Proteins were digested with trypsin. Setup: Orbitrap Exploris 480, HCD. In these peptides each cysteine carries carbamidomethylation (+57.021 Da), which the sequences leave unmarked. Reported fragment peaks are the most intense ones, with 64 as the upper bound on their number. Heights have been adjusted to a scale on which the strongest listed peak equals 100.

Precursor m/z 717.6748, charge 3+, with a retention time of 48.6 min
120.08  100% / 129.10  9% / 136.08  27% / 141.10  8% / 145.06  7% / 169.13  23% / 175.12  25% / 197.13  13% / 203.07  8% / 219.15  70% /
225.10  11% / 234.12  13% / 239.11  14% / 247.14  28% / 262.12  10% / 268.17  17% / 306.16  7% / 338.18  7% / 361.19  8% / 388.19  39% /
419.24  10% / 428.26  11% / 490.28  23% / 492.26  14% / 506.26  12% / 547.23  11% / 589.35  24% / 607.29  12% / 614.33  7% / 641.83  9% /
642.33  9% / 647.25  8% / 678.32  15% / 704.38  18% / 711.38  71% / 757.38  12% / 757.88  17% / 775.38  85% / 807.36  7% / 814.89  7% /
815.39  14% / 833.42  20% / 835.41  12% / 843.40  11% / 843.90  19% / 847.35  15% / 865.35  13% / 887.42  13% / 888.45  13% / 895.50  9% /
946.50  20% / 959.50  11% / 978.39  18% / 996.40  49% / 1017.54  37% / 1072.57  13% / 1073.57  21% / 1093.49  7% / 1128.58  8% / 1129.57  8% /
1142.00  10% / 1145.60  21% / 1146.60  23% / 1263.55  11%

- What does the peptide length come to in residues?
  A total of 19 residues.

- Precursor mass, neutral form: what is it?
  Mass (neutral) 2150.003 Da, computed as (m/z − 1.00728) × 3.

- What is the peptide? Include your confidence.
  1. EGYKEEEMPVALPADGM[Oxidation]IR	firm, 99%

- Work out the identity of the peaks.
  [(175.12, "y1+"), (492.26, "y4+"), (607.29, "y5+"), (678.32, "y6+"), (775.38, "y7+"), (388.19, "y7++"), (959.50, "y9+"), (865.35, "b7+"), (996.40, "b8+"), (547.23, "b9++"), (1263.55, "b11+"), (428.26, "y4-CH4SO+"), (614.33, "y6-CH4SO+"), (711.38, "y7-CH4SO+"), (895.50, "y9-CH4SO+"), (847.35, "b7-H2O+"), (978.39, "b8-H2O+"), (268.17, "internal PVA"), (136.08, "imm Y")]